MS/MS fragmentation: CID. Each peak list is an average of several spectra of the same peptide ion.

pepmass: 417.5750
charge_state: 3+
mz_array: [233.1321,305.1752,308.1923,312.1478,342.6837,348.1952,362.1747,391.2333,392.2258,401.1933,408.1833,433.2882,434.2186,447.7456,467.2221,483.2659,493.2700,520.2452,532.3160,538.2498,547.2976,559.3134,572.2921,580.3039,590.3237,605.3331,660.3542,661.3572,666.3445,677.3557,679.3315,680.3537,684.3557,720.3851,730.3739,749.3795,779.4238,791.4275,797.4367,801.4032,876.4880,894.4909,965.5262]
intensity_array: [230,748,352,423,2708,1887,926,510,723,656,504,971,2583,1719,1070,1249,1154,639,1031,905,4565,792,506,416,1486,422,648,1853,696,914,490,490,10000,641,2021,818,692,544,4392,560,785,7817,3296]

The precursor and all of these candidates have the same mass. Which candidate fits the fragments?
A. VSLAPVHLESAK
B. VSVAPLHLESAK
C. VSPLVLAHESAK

Option B. b and y ions matched to peaks: 6 for A, 10 for B and 2 for C.

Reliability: firm
Peak assignments:
- 305.1752: y3
- 434.2186: y4
- 547.2976: y5
- 684.3557: y6
- 342.6837: y6++
- 797.4367: y7
- 894.4909: y8
- 447.7456: y8++
- 965.5262: y9
- 483.2659: y9++
- 666.3445: y6-H2O
- 779.4238: y7-H2O
- 876.4880: y8-H2O
- 348.1952: int. PLH
- 401.1933: int. LESA
- 467.2221: int. HLES
- 493.2700: int. LHLE
- 590.3237: int. PLHLE
- 677.3557: int. PLHLES